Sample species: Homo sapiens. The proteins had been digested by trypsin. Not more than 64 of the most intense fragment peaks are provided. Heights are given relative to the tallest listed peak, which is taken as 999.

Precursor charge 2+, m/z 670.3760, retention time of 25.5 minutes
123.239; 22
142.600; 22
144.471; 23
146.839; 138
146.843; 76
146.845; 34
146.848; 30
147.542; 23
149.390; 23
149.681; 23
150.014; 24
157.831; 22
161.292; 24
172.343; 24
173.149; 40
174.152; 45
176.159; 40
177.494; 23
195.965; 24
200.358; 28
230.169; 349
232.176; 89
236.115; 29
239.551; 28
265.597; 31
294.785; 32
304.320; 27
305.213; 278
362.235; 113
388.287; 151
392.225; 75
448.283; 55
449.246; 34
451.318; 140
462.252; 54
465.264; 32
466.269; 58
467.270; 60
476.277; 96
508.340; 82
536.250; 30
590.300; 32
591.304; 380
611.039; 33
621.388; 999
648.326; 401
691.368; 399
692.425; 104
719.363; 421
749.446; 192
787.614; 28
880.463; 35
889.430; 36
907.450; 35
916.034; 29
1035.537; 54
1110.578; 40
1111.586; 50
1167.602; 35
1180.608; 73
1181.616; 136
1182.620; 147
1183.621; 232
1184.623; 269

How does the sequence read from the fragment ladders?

In neutral form, the 2+ precursor at m/z 670.3760 has a mass of 1338.737 Da.

From the C-terminus, the y series, with water plus one proton (19.018) as its origin:
y1 451.318: +432.300 = K(+304.21)
y2 508.340: +57.022 = G
y3 621.388: +113.048 = P(+15.99)
y4 692.425: +71.037 = A
y5 749.446: +57.021 = G
Last y ion to MH+: 590.30 = a gap, left open

Reading the b ions from the N-terminus, with a proton (1.007) as the start:
b1 362.235: +361.228 = G with the terminal +304.21
b2 476.277: +114.042 = N
b3 591.304: +115.027 = D
b4 648.326: +57.022 = G
b5 719.363: +71.037 = A
b ion 889.430: +170.067 = a gap, left open
What is left from the last b ion to MH+ less water: 432.30 = K(+304.21)

So the match is (tmtpro)-GNDGAP(ox)GK(tmtpro), and its mass works out to 1338.739 Da.

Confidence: good
Matched peaks: {"621.388": "y3", "719.363": "b5", "648.326": "b4", "691.368": "a5", "591.304": "b3", "305.213": "intact tag", "749.446": "y5", "451.318": "y1", "362.235": "b1", "692.425": "y4", "476.277": "b2", "508.340": "y2", "448.283": "a2", "889.430": "b7"}